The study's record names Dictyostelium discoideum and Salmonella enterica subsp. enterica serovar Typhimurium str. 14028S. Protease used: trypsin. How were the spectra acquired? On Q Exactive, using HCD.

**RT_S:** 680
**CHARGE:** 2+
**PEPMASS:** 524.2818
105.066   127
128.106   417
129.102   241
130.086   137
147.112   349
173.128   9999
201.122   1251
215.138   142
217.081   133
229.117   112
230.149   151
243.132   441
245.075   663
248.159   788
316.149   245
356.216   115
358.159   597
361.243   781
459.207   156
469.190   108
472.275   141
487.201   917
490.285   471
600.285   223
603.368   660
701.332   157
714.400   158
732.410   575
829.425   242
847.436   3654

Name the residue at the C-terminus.
The residue is lysine (K).

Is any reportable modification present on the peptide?
No, there is none to report.

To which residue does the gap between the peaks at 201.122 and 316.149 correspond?
A difference of 115.027 is observed; it matches aspartate (D), residue mass 115.027.

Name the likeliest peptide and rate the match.
SIDELELTK (confidence 99%)

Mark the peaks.
y1-H2O 129.102, y1-NH3 130.086, y1 147.112, a2 173.128, b2 201.122, internal-LT 215.138, internal-DE-CO 217.081, internal-ID 229.117, y2-H2O 230.149, internal-EL 243.132, internal-DE 245.075, y2 248.159, b3 316.149, internal-LEL 356.216, internal-IDE 358.159, y3 361.243, y4-H2O 472.275, internal-DELE 487.201, y4 490.285, y5 603.368, y6-H2O 714.400, y6 732.410, y7-H2O 829.425, y7 847.436

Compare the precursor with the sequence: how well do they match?
Computed m/z 524.2821, giving -0.5 ppm error.

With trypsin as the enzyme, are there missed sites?
No missed sites.

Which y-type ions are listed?
y1, y2, y3, y4, y5, y6 and y7.